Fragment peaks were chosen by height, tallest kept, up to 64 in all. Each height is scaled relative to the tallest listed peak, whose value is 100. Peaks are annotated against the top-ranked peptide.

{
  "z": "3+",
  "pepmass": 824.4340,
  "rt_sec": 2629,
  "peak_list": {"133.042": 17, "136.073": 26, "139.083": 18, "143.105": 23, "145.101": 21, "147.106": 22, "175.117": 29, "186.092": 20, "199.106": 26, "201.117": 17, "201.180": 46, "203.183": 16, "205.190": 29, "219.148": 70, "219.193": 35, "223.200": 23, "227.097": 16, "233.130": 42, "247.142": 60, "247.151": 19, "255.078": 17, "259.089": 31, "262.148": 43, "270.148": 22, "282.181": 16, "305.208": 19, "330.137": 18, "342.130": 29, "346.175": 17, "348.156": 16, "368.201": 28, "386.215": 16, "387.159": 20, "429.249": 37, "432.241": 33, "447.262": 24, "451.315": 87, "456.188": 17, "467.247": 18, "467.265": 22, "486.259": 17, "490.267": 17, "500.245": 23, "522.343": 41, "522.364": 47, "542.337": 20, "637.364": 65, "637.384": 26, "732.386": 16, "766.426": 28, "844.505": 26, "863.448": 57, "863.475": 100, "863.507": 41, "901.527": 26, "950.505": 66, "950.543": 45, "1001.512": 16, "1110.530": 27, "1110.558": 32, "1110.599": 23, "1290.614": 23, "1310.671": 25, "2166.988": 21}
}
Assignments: y1 +K[iTRAQ8plex] at 451.315, y2 +A at 522.364, y3 +D at 637.384, y4 +E at 766.426, y5 +P at 863.475, y5²⁺ at 432.241, y6 +S at 950.505, y7 +C[Carbamidomethyl] at 1110.530, y9 +SL at 1310.671, b2 +VF at 247.142, b4 +LS at 447.262, b9 at 844.505, b10 +G at 901.527, y6-NH3²⁺ at 467.247, b4-H2O at 429.249, b5-H2O at 542.337, a2 at 219.148, int(PED) at 342.130, int(PYS) at 348.156, immonium C(cam) at 133.042, immonium Y at 136.073
Peptide candidates: {"VFLSLGGAVGPYSLC[Carbamidomethyl]SPEDAK[iTRAQ8plex]": 0.99}
Chemical formula: C104[13C]7H175N26[15N]O34S
Theoretical neutral mass: 2470.2721 Da
Precursor error: +3.3 ppm
Matched intensity: 42%
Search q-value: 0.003
Source protein: Acidic endochitinase (DS421_19g668200, A0A6B9VCC1)
Position in protein: 102-122
Precursor neutral mass: 2470.280 Da

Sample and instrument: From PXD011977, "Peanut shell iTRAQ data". Organism: Arachis hypogaea. Experimental condition: run type: fraction series; material: shell; extract: high-pH reversed-phase peptide fraction; itraq channels: mixed treatment conditions. Peptides were generated by digestion with trypsin. Note that the instrument was TripleTOF 5600.